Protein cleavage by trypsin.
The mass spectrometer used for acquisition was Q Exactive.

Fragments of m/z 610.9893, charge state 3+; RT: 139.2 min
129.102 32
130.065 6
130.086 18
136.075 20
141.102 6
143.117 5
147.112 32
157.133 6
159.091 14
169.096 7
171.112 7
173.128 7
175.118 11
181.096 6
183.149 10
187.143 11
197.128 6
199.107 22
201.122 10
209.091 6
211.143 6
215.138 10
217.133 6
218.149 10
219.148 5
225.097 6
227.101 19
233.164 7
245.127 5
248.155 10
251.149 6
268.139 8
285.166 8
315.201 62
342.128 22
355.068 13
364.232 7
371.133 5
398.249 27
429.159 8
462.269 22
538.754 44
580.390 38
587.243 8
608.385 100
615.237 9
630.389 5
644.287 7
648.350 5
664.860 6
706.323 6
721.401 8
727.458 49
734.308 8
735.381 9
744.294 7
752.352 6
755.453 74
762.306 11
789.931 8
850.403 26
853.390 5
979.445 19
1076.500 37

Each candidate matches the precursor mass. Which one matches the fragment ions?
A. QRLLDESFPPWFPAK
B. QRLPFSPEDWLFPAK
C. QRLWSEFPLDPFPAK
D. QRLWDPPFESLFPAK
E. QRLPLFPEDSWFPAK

The peptide is QRLPLFPEDSWFPAK (E).

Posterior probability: 0.99
Marked peaks: 129.102 -> y1-H2O; 130.086 -> y1-NH3; 141.102 -> int. PA-CO; 147.112 -> y1; 159.091 -> Imm-W; 169.096 -> int. PA; 183.149 -> int. LP-CO; 199.107 -> int. PE-CO; 201.122 -> y2-NH3; 209.091 -> int. PE-H2O; 211.143 -> int. LP; 217.133 -> int. FP-CO; 218.149 -> y2; 227.101 -> int. PE; 245.127 -> int. FP; 248.155 -> b4++; 268.139 -> b2-NH3; 285.166 -> b2; 315.201 -> y3; 342.128 -> int. PED; 398.249 -> b3; 429.159 -> int. PEDS; 462.269 -> y4; 538.754 -> y9++; 580.390 -> a5; 608.385 -> b5; 615.237 -> int. PEDSW; 648.350 -> y5; 727.458 -> a6; 735.381 -> y6; 755.453 -> b6; 762.306 -> int. PEDSWF; 850.403 -> y7; 979.445 -> y8; 1076.500 -> y9